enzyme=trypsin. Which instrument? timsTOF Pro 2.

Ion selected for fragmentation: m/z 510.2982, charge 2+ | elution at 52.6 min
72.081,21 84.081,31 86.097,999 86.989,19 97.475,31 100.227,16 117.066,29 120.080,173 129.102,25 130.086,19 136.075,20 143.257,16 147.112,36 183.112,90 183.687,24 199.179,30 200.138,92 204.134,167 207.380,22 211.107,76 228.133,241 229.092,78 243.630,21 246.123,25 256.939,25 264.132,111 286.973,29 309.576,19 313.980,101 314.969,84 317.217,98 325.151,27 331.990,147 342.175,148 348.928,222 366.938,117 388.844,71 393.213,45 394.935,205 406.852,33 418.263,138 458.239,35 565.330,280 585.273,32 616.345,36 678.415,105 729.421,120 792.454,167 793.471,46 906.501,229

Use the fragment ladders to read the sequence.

The precursor, m/z 510.2982 with charge state 2+, has neutral mass 1018.582 Da.

y-ion series, C-terminus onward, starting at 19.018 (water plus a proton):
y1 147.112: +128.094 = K
y2 204.134: +57.022 = G
y3 317.217: +113.083 = L/I
y4 418.263: +101.046 = T
y5 565.330: +147.067 = F
y6 678.415: +113.085 = L/I
y7 792.454: +114.039 = N
y8 906.501: +114.047 = N
Spacing between the final y ion and MH+: 113.09 = L/I

From the N-terminus, the b series, with one proton (1.007) as its origin:
b2 228.133: +227.126 = a gap that could be A + R, or L/I + N, or Q + V
b3 342.175: +114.042 = N

The match is INNIFTIGK (calculated mass 1018.581 Da). The steps do not tell L from I, so the letters chosen there are not shown by the ladders.

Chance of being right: 0.99
Interpreted peaks:
| m/z | ion |
|---|---|
| 147.112 | y1 |
| 204.134 | y2 |
| 317.217 | y3 |
| 418.263 | y4 |
| 565.330 | y5 |
| 678.415 | y6 |
| 792.454 | y7 |
| 906.501 | y8 |
| 228.133 | b2 |
| 342.175 | b3 |
| 129.102 | y1-H2O |
| 130.086 | y1-NH3 |
| 211.107 | b2-NH3 |
| 325.151 | b3-NH3 |
| 200.138 | a2 |
| 229.092 | int(NN) |
| 84.081 | imm. K-NH3 |
| 86.097 | imm. L/I |
| 120.080 | imm. F |